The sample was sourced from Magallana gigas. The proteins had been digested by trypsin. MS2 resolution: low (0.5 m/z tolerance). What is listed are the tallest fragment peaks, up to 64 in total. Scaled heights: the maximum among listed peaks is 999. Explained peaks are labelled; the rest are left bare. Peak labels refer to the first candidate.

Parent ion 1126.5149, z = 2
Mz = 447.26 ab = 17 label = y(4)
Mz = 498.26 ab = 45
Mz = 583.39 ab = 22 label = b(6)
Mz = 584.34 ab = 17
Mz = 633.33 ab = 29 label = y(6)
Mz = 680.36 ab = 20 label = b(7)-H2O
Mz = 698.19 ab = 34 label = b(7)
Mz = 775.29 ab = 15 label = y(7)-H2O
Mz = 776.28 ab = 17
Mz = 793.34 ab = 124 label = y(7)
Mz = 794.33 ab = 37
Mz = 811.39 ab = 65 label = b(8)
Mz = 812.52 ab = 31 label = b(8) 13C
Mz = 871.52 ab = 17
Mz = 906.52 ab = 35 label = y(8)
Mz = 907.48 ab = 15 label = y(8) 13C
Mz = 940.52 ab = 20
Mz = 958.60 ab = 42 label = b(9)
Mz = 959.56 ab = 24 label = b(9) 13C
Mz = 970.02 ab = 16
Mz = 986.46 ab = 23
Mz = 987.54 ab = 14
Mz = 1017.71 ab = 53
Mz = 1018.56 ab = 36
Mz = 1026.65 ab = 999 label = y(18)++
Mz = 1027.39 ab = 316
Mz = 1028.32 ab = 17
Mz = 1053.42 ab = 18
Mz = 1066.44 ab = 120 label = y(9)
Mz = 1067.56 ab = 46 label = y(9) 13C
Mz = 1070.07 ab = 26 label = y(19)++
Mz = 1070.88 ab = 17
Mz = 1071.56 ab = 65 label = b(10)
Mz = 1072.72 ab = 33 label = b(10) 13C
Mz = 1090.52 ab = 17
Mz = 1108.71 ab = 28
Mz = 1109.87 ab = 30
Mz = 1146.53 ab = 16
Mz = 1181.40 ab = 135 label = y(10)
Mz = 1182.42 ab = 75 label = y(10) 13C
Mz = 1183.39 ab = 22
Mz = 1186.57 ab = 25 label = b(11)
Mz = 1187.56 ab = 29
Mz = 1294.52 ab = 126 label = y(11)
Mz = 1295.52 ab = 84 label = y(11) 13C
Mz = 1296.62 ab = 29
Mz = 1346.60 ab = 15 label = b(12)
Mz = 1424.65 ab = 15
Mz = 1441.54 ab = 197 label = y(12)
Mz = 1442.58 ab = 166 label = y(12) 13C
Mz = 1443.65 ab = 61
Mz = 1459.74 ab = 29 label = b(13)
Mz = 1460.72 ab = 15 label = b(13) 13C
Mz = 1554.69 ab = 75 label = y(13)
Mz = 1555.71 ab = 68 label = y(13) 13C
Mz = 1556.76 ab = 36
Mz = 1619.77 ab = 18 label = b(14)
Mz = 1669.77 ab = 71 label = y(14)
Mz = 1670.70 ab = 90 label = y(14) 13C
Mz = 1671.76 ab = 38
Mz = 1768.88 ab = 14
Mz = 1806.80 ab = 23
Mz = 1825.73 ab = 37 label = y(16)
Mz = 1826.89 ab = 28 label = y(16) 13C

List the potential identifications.
LSPEGVDIFLDC[Carbamidomethyl]LC[Carbamidomethyl]GEDANK
Probability: 99%

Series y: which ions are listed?
y4, y6, y7, y8, y9, y10, y11, y12, y13, y14, y16, y18 and y19.